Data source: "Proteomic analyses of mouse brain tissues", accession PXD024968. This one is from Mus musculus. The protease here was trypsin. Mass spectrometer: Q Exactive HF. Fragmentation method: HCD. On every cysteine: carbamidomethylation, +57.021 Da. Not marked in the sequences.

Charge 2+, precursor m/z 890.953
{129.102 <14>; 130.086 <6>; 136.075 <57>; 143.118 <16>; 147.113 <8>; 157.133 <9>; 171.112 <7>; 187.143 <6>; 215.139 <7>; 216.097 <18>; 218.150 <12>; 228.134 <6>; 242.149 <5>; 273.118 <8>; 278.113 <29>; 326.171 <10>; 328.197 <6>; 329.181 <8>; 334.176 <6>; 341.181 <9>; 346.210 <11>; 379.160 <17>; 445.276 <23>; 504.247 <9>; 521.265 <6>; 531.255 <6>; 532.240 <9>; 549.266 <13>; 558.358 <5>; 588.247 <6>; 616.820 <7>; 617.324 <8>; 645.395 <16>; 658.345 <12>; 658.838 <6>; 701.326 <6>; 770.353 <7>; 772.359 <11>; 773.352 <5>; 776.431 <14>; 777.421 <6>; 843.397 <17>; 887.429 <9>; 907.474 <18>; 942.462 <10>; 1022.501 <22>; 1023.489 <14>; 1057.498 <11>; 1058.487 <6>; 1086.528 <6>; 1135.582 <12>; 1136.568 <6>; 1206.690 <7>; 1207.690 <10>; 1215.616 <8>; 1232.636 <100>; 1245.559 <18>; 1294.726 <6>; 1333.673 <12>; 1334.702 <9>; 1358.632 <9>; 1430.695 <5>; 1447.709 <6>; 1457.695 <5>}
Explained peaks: 129.102 y1-H2O+; 130.086 y1-NH3+; 136.075 Y immonium; 143.118 a2+; 147.113 y1+; 171.112 b2+; 216.097 int NT; 218.150 y2+; 228.134 int VQ; 278.113 int YN; 326.171 int PLD; 328.197 y3-H2O+; 329.181 y3-NH3+; 334.176 b3+; 346.210 y3+; 379.160 int YNT; 445.276 y4+; 531.255 b5-H2O+; 532.240 b5-NH3+; 549.266 b5+; 558.358 y5+; 588.247 int PLDMM; 616.820 y11++; 617.324 y11++ M+1; 645.395 y6+; 658.345 y12-H2O++; 658.838 y12-NH3++; 776.431 y7+; 907.474 y8+; 1022.501 y9+; 1135.582 y10+; 1215.616 y11-NH3+; 1232.636 y11+; 1333.673 y12+; 1430.695 y13-NH3+; 1447.709 y13+
Putative peptide: GIYNTPLDMMSIVQAK (prob. 99%)
PTMs: none
Molecular formula: C78H129N19O24S2
Monoisotopic mass: 1779.8899 Da
Bonds covered: 14 of 15
Protein match: Nebulin (Neb, A0A571BF58)
Taxon: Mus musculus
Measured neutral mass: 1779.891 Da
Looks chimeric with: TAIQAAGYPDKVVIGMDVAASEFYR, 3+, precursor 891.45. Ions: 701.326 y5+; 772.359 y6+; 843.397 y7+; 942.462 y8+; 1057.498 y9+; 1245.559 y11+; 1358.632 y12+